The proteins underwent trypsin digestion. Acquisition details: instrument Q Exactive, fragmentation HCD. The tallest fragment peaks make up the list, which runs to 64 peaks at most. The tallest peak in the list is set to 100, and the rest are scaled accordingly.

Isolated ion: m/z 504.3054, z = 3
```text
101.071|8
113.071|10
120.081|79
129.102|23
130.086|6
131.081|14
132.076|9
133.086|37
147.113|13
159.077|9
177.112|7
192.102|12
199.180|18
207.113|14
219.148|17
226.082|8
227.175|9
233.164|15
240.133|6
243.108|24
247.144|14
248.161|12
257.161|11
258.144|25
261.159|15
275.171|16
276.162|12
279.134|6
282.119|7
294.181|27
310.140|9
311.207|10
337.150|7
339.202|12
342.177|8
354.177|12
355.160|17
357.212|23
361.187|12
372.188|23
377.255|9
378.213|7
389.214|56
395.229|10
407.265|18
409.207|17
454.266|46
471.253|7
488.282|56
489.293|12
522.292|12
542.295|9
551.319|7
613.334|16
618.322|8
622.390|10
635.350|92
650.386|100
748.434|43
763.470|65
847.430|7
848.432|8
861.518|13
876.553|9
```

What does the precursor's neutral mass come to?
Taking the proton mass 1.00728 off the m/z and then multiplying by 3 gives 1509.894 Da.

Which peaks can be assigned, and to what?
y1 at 147.113 | y2 at 275.171 | y3 at 389.214 | y4 at 488.282 | y5 at 635.350 | y6 at 748.434 | y7 at 861.518 | b3 at 357.212 | b4 at 454.266 | b5 at 551.319 | b5^2 at 276.162 | b6 at 650.386 | b7 at 763.470 | b8 at 876.553 | y1-H2O at 129.102 | y1-NH3 at 130.086 | y2-H2O at 257.161 | y2-NH3 at 258.144 | y3-NH3 at 372.188 | y4-NH3 at 471.253 | y5-NH3 at 618.322 | b3-H2O at 339.202 | a6 at 622.390 | II-CO internal at 199.180 | FV-CO internal at 219.148 | II internal at 227.175 | IF-CO internal at 233.164 | NQ internal at 243.108 | FV internal at 247.144 | IF internal at 261.159 | PPV internal at 294.181 | DPP internal at 310.140 | VNQ internal at 342.177 | FVN internal at 361.187 | PPVI internal at 407.265 | DPPV internal at 409.207 | imm(Q) at 101.071 | imm(F) at 120.081

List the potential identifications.
KIDPPVIIFVNQK - very high, 99%

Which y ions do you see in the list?
y1, y2, y3, y4, y5, y6 and y7.

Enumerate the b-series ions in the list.
b3, b4, b5, b6, b7 and b8.